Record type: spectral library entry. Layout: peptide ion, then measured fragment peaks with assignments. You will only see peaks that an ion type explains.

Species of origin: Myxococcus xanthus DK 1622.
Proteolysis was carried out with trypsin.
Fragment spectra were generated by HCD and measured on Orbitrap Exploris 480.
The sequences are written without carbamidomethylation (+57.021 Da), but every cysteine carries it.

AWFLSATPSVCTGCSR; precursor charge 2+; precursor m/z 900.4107
{258.12, 48}[b2] {260.13, 2}[int. SAT] {261.16, 3}[int. FL] {262.15, 2}[y2] {306.16, 2}[int. WF-CO]
{330.18, 2}[int. FLS-H2O] {334.16, 2}[int. WF] {348.19, 4}[int. FLS] {405.19, 33}[b3] {479.21, 3}[y4]
{512.22, 4}[y9++] {518.28, 6}[b4] {562.75, 2}[y10++] {577.31, 2}[a5] {580.25, 3}[y5]
{587.30, 2}[b5-H2O] {605.31, 4}[b5] {658.34, 4}[b6-H2O] {676.34, 4}[b6] {740.28, 10}[y6]
{749.40, 2}[a7] {759.39, 4}[b7-H2O] {762.86, 2}[y14-H2O++] {763.34, 2}[y14-NH3++] {777.39, 5}[b7]
{839.35, 3}[y7] {891.41, 3}[p-H2O++] {891.91, 3}[p-NH3++] {926.38, 5}[y8] {1005.43, 2}[y9-H2O]
{1023.44, 100}[y9] {1124.48, 33}[y10] {1177.51, 3}[y11-H2O] {1195.52, 24}[y11] {1264.55, 6}[y12-H2O]
{1282.55, 40}[y12] {1377.63, 2}[y13-H2O] {1378.63, 2}[y13-H2O 13C] {1395.64, 13}[y13] {1542.71, 5}[y14]
Estimated probability: 99%

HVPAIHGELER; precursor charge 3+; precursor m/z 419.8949
{251.15, 5}[int. IH] {282.18, 9}[int. PAI] {304.16, 11}[y2] {328.19, 11}[b6++] {370.69, 53}[y6++]
{405.22, 13}[b4] {417.25, 10}[y3] {427.23, 18}[y7++] {462.75, 10}[y8++] {502.27, 4}[y9-H2O++]
{511.28, 100}[y9++] {518.31, 18}[b5] {546.29, 9}[y4] {560.81, 11}[y10++] {603.31, 96}[y5]
{740.37, 69}[y6] {853.45, 12}[y7] {924.49, 10}[y8]
Estimated probability: 99%

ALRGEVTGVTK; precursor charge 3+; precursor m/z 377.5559
{253.15, 17}[y5++] {258.14, 8}[int. VTG] {264.15, 10}[b5++] {313.68, 2}[b6++] {329.22, 2}[y3-H2O]
{343.17, 4}[int. RGE] {347.23, 12}[y3] {355.20, 4}[b7-H2O++] {359.19, 4}[int. TGVT] {364.21, 10}[b7++]
{371.55, 17}[p-H2O+++] {383.72, 4}[b8-H2O++] {386.24, 3}[y4-H2O] {398.25, 3}[b4] {404.25, 71}[y4]
{442.24, 2}[int. RGEV] {456.26, 8}[int. LRGE] {464.76, 4}[y9-H2O++] {473.77, 20}[y9++] {487.29, 5}[y5-H2O]
{499.30, 21}[a5] {505.30, 61}[y5] {521.31, 6}[y10-H2O++] {527.29, 100}[b5] {530.31, 16}[y10++]
{598.37, 12}[a6] {604.37, 7}[y6] {608.35, 3}[b6-H2O] {626.36, 44}[b6] {784.44, 5}[b8]
Estimated probability: 99%

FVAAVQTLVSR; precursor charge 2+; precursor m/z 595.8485
{262.15, 8}[y2] {318.18, 28}[b3] {341.22, 2}[int. VAAV] {343.20, 2}[y6-H2O++] {352.21, 1}[y6++]
{361.22, 11}[y3] {370.21, 1}[int. AAVQ] {389.22, 16}[b4] {392.74, 2}[y7-H2O++] {401.74, 3}[y7++]
{460.29, 2}[a5] {463.78, 1}[y9-H2O++] {474.31, 7}[y4] {488.29, 3}[b5] {575.35, 20}[y5]
{685.40, 6}[y6-H2O] {686.39, 5}[y6-NH3] {703.41, 46}[y6] {785.45, 1}[y7-NH3] {802.48, 34}[y7]
{873.52, 32}[y8] {926.54, 2}[y9-H2O] {927.53, 3}[y9-NH3] {944.55, 100}[y9] {1043.62, 3}[y10]
Estimated probability: 99%